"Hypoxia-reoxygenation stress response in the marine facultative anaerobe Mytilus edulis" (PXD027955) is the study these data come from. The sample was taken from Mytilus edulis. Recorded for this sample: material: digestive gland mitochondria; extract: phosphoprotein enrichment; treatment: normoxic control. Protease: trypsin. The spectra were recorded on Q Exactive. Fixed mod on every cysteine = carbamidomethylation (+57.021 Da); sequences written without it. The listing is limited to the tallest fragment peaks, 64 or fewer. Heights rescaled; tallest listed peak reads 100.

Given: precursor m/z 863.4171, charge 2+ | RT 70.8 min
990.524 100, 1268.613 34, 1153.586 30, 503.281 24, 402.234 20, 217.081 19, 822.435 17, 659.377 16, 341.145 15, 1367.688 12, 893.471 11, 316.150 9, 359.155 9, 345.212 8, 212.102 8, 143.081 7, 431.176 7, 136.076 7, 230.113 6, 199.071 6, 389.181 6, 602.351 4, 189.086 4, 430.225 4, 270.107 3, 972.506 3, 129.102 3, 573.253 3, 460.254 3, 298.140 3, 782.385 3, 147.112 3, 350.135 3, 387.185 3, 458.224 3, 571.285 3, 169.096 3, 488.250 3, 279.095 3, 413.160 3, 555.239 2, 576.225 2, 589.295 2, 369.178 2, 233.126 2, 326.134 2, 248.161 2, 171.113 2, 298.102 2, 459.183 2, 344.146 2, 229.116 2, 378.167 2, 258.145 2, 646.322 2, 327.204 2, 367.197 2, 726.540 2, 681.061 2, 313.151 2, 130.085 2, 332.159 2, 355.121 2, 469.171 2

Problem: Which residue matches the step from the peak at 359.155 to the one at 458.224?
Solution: Spacing 99.069 -> valine (V), residue mass 99.068.

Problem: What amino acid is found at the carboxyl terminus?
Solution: It is lysine (K).

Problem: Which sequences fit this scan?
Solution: AASEVDYPAYGVTGPTK - 0.99

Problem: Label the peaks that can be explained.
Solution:
129.102 → y1-18
130.085 → y1-17
136.076 → imm Y
143.081 → b2
147.112 → y1
169.096 → int. PA
189.086 → int. SE-28
199.071 → int. SE-18
212.102 → b3-18
217.081 → int. SE
229.116 → int. EV
230.113 → b3
248.161 → y2
258.145 → int. GVT
279.095 → int. DY
298.140 → int. SEV-18
316.150 → int. SEV
326.134 → int. EVD-18
327.204 → y3-18
332.159 → int. YPA
341.145 → b4-18
344.146 → int. EVD
345.212 → y3
359.155 → b4
378.167 → int. VDY
387.185 → int. ASEV
389.181 → int. PAYG
402.234 → y4
431.176 → int. SEVD
458.224 → b5
488.250 → int. PAYGV
503.281 → y5
555.239 → b6-18
573.253 → b6
589.295 → int. PAYGVT
602.351 → y6
659.377 → y7
822.435 → y8
893.471 → y9
972.506 → y10-18
990.524 → y10
1153.586 → y11
1268.613 → y12
1367.688 → y13

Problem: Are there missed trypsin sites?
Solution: No.

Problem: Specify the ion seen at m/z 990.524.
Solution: m/z 990.524 = y10; the last 10 residues (PAYGVTGPTK), charge 1+.

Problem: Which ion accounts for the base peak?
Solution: The signal at m/z 990.524 corresponds to y10, namely the last 10 residues (PAYGVTGPTK), charge 1+.

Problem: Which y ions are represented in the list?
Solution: y1, y2, y3, y4, y5, y6, y7, y8, y9, y10, y11, y12 and y13.